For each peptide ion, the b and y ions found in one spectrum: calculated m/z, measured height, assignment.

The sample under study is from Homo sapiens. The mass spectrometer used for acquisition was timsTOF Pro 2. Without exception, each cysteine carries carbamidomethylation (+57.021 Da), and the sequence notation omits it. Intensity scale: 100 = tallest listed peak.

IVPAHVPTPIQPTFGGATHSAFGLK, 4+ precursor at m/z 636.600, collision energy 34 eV
310.213 [64] [b3]
380.211 [88] [y7^2]
430.735 [56] [y8^2]
464.287 [88] [y4]
513.311 [72] [b10^2]
518.309 [53] [b5]
523.275 [37] [y11^2]
535.324 [41] [y5]
596.809 [65] [y12^2]
617.377 [57] [b6]
622.356 [49] [y6]
647.333 [37] [y13^2]
676.390 [33] [b13^2]
695.859 [100] [y14^2]
714.430 [37] [b7]
759.415 [36] [y7]
759.889 [40] [y15^2]
778.435 [39] [b15^2]
815.477 [33] [b8]
842.464 [18] [b17^2]
860.462 [57] [y8]
864.957 [53] [y17^2]
892.988 [18] [b18^2]
915.481 [38] [y18^2]
931.500 [25] [y9]
964.007 [28] [y19^2]
988.521 [27] [y10]
1025.614 [34] [b10]
1045.542 [50] [y11]
1153.673 [20] [b11]
1192.611 [30] [y12]
1293.659 [11] [y13]
1390.711 [14] [y14]

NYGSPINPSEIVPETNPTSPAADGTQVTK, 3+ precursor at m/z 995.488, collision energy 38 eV
422.167 [100] [b4]
633.357 [78] [y6]
746.347 [48] [b7]
748.384 [70] [y7]
857.418 [69] [y17^2]
987.511 [45] [y10]
1172.558 [29] [b11]
1271.627 [22] [b12]
1282.148 [54] [y25^2]

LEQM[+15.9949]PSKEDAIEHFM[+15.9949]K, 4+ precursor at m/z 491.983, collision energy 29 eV
289.641 [56] [y4^2]
294.148 [41] [y2]
354.163 [85] [y5^2]
371.193 [42] [b3]
441.217 [94] [y3]
446.223 [82] [y7^2]
518.228 [43] [b4]
568.258 [75] [y9^2]
573.261 [38] [b10^2]
578.276 [46] [y4]
675.822 [64] [y11^2]
694.324 [48] [b12^2]
702.313 [37] [b6]
707.318 [44] [y5]
724.348 [100] [y12^2]
820.402 [59] [y6]
891.439 [35] [y7]
1006.466 [31] [y8]
1135.509 [41] [y9]
1145.514 [35] [b10]
1258.598 [29] [b11]

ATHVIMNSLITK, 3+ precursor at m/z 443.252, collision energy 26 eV
248.160 [30] [y2]
310.151 [71] [b3]
361.245 [28] [y3]
409.219 [48] [b4]
474.329 [52] [y4]
522.303 [87] [b5]
561.361 [39] [y5]
653.344 [99] [b6]
675.404 [42] [y6]
767.387 [43] [b7]
854.419 [6] [b8]
919.528 [52] [y8]
967.503 [100] [b9]

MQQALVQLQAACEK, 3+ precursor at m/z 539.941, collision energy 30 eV
276.155 [68] [y2]
410.205 [72] [y7^2]
436.186 [70] [y3]
459.202 [46] [b4]
507.223 [33] [y4]
523.769 [82] [y9^2]
572.286 [71] [b5]
578.260 [51] [y5]
671.354 [50] [b6]
706.319 [18] [y6]
799.413 [26] [b7]
819.403 [100] [y7]
912.497 [33] [b8]
947.461 [24] [y8]
1182.630 [30] [b11]

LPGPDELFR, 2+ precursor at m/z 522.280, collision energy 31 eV
211.144 [96] [b2]
322.187 [88] [y2]
435.271 [42] [y3]
564.314 [83] [y4]
679.341 [88] [y5]
776.394 [100] [y6]
833.415 [78] [y7]
930.468 [29] [y8]

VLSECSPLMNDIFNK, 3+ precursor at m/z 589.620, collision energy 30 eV
261.158 [46] [y4^2]
408.224 [92] [y3]
521.308 [62] [y4]
589.265 [100] [b5]
636.335 [56] [y5]
676.297 [94] [b6]
750.378 [66] [y6]
773.350 [51] [b7]
881.419 [94] [y7]
886.434 [66] [b8]
994.503 [41] [y8]
1091.555 [47] [y9]

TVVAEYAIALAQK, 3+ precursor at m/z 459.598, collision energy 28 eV
346.208 [29] [y3]
459.293 [36] [y4]
500.271 [100] [b5]
530.330 [64] [y5]
643.414 [53] [y6]
714.451 [12] [y7]
734.372 [31] [b7]
877.514 [33] [y8]
1006.557 [47] [y9]

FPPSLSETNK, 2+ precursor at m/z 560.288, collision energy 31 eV
578.278 [72] [y5]
691.362 [99] [y6]
778.394 [100] [y7]
875.447 [53] [y8]
972.500 [75] [y9]